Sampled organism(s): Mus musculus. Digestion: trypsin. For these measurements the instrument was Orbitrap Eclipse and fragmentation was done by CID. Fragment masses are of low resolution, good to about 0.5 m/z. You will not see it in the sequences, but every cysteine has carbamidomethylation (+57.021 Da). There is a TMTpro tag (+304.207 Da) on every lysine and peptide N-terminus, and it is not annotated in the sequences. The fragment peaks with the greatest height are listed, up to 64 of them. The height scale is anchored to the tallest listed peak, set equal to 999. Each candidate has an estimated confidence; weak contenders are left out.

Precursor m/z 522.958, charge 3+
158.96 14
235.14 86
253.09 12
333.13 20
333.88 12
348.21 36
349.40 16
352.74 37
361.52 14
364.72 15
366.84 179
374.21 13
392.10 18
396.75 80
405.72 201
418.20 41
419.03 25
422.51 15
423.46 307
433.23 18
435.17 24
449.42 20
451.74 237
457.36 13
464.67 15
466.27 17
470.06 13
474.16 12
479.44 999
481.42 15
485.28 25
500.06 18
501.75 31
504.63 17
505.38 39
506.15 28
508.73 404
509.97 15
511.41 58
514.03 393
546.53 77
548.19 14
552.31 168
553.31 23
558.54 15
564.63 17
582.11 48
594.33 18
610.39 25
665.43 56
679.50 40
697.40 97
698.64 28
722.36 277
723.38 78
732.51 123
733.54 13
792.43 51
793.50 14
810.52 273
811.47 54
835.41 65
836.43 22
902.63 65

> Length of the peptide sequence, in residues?
Residues: 10.

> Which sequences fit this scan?
QIWLGLFDDR
Estimated confidence: 0.99
Alternatives: nothing close

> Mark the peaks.
552.31 y(4), 665.43 y(5), 722.36 y(6), 835.41 y(7), 418.20 y(7)^2+, 511.41 y(8)^2+, 546.53 b(2), 732.51 b(3), 366.84 b(3)^2+, 423.46 b(4)^2+, 902.63 b(5), 451.74 b(5)^2+, 508.73 b(6)^2+, 582.11 b(7)^2+, 352.74 y(6)-H2O^2+, 553.31 y(4) isotope, 723.38 y(6) isotope, 733.54 b(3) isotope, 836.43 y(7) isotope

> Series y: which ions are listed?
y4, y5, y6, y7 and y8.

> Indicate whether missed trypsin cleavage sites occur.
No, none.